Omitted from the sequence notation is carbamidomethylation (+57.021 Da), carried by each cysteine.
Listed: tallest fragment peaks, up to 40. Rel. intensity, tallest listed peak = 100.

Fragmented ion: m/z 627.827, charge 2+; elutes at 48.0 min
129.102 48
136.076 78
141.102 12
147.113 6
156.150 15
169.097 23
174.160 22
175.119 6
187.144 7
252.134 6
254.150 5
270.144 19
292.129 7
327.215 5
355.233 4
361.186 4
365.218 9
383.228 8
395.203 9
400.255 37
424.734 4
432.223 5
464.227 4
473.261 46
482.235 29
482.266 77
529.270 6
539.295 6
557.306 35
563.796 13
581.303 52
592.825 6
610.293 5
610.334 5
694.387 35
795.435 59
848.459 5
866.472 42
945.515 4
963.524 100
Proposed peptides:
1. AGYPATIVSGYR, high, 99%
Mods: none; Monoisotopic mass: 1253.6404 Da; Share of listed intensity explained: 73%; Bonds covered: 9 of 11; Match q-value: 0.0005
Assigned peaks:
129.102 48 ?
136.076 78 Y immonium
141.102 12 internal PA-CO
147.113 6 ?
156.150 15 ?
169.097 23 internal PA
174.160 22 ?
175.119 6 y1
187.144 7 ?
252.134 6 internal PAT-H2O
254.150 5 ?
270.144 19 internal PAT
292.129 7 b3
327.215 5 ?
355.233 4 ?
361.186 4 ?
365.218 9 ?
383.228 8 internal PATI
395.203 9 y3
400.255 37 ?
424.734 4 y8-H2O²⁺
432.223 5 ?
464.227 4 y4-H2O
473.261 46 y9-H2O²⁺
482.235 29 y4
482.266 77 y9²⁺
529.270 6 ?
539.295 6 ?
557.306 35 ?
563.796 13 y10²⁺
581.303 52 y5
592.825 6 ?
610.293 5 ?
610.334 5 ?
694.387 35 y6
795.435 59 y7
848.459 5 y8-H2O
866.472 42 y8
945.515 4 y9-H2O
963.524 100 y9

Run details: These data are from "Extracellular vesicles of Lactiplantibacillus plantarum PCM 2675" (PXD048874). Recorded for this sample: organism: Lactiplantibacillus plantarum; strain: PCM 2675; material: extracellular vesicles; medium: MRS agar. Digested with trypsin. Note that the instrument was Q Exactive HF.